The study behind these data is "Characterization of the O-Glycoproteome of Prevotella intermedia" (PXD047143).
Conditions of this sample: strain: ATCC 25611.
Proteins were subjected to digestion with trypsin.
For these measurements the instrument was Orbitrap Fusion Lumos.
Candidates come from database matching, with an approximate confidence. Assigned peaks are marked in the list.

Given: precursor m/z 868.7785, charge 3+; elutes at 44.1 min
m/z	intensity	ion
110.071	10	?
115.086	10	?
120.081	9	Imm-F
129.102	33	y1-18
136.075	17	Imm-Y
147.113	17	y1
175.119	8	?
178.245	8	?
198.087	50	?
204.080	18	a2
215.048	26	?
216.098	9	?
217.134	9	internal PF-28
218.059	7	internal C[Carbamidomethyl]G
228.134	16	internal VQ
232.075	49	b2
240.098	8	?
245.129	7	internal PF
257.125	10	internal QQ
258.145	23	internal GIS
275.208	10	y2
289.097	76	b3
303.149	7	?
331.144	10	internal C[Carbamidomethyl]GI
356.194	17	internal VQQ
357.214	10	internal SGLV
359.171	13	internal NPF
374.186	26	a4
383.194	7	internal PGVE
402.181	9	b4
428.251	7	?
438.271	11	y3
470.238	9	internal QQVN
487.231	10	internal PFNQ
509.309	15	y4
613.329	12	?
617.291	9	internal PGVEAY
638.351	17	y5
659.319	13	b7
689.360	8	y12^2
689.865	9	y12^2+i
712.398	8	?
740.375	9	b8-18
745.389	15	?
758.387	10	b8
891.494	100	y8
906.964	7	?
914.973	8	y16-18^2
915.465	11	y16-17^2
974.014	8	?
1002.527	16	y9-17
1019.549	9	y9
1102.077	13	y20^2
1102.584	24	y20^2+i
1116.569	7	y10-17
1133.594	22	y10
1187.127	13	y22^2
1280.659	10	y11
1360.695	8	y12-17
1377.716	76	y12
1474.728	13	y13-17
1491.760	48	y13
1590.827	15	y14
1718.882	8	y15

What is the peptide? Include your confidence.
1. AC[Carbamidomethyl]GISGLVQQVNPFNQPGVEAYKK 99%